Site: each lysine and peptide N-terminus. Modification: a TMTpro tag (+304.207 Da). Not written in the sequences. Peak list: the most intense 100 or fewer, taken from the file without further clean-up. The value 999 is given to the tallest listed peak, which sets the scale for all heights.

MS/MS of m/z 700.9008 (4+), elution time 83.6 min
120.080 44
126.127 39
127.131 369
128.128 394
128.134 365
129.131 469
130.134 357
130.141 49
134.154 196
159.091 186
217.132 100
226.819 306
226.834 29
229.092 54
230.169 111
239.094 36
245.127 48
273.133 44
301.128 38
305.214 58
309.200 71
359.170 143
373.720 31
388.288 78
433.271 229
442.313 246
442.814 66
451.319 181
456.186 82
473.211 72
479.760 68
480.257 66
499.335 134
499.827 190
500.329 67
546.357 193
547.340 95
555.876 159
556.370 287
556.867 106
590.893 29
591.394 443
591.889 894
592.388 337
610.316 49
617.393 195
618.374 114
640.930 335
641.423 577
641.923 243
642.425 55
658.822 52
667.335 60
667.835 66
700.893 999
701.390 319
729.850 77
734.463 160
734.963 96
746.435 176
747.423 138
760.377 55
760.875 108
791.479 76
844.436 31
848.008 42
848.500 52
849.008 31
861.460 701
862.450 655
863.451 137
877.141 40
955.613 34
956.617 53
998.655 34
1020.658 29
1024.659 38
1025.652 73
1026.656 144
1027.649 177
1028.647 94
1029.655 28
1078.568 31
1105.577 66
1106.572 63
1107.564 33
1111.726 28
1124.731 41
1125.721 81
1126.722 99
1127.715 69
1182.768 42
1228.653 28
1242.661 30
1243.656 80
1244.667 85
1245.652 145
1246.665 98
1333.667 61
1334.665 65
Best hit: QLAEDPFNNWVALN[Deamidated]KK - 95%
Mods: deamidation on N14 | Formula: C110[13C]21H205N25[15N]6O35 | Monoisotopic mass: 2799.5741 Da | Intensity explained: 57% | Observed mass: 2799.574 Da | Residues the ladder does not order: P6-F7
Peak identities: [(451.319, "y(1)"), (442.313, "y(2)^2"), (998.655, "y(3)"), (499.827, "y(3)^2"), (1111.726, "y(4)"), (556.370, "y(4)^2"), (1182.768, "y(5)"), (591.889, "y(5)^2"), (641.423, "y(6)^2"), (734.463, "y(7)^2"), (791.479, "y(8)^2"), (848.500, "y(9)^2"), (433.271, "b(1)"), (546.357, "b(2)"), (617.393, "b(3)"), (746.435, "b(4)"), (861.460, "b(5)"), (1105.577, "b(7)"), (1333.667, "b(9)"), (844.436, "b(5)-NH3"), (217.132, "int(PF-CO)"), (229.092, "int(NN)"), (245.127, "int(PF)"), (273.133, "int(NW-CO)"), (301.128, "int(NW)"), (359.170, "int(PFN)"), (473.211, "int(PFNN)"), (120.080, "Imm-F"), (159.091, "Imm-W"), (305.214, "whole tag"), (126.127, "reporter ion"), (127.131, "reporter ion"), (128.128, "reporter ion"), (128.134, "reporter ion"), (129.131, "reporter ion"), (130.134, "reporter ion"), (130.141, "reporter ion"), (134.154, "reporter ion"), (442.814, "y(2)^2 13C"), (500.329, "y(3)^2 13C"), (556.867, "y(4)^2 13C"), (592.388, "y(5)^2 13C"), (641.923, "y(6)^2 13C"), (642.425, "y(6)^2 13C2"), (734.963, "y(7)^2 13C"), (849.008, "y(9)^2 13C"), (1106.572, "b(7) 13C"), (1334.665, "b(9) 13C")]

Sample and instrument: The proteins underwent trypsin digestion. Measurements were performed with Orbitrap Fusion Lumos as the instrument.